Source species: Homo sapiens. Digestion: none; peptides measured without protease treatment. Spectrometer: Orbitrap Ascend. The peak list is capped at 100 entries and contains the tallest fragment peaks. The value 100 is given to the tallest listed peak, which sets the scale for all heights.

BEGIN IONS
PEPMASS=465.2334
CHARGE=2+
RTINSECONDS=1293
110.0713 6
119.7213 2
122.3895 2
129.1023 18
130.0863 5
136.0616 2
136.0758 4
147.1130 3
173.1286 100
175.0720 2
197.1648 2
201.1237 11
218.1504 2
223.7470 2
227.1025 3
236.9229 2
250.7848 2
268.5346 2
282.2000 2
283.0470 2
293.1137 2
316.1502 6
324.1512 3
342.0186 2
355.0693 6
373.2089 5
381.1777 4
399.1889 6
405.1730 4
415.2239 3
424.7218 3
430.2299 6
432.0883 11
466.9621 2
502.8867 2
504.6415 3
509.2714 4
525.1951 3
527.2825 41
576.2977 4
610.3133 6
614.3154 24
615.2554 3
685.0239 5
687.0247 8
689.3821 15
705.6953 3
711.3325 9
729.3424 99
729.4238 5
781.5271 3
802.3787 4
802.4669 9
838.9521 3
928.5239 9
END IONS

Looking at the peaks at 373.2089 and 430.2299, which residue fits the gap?
Taking the difference yields 57.0210, in agreement with glycine (G), residue mass 57.0215.

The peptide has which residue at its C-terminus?
Lysine, K.

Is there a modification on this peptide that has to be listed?
Modifications to report: none.

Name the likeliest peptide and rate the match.
SLDSPGPEK (0.99)

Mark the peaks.
173.1286 is a2 | 729.3424 is y7 | 527.2825 is y5 | 614.3154 is y6 | 129.1023 is y1-H2O | 201.1237 is b2 | 711.3325 is y7-H2O | 430.2299 is y4 | 316.1502 is b3 | 130.0863 is y1-NH3 | 373.2089 is y3 | 381.1777 is int PGPE | 509.2714 is y5-H2O | 147.1130 is y1 | 227.1025 is int PE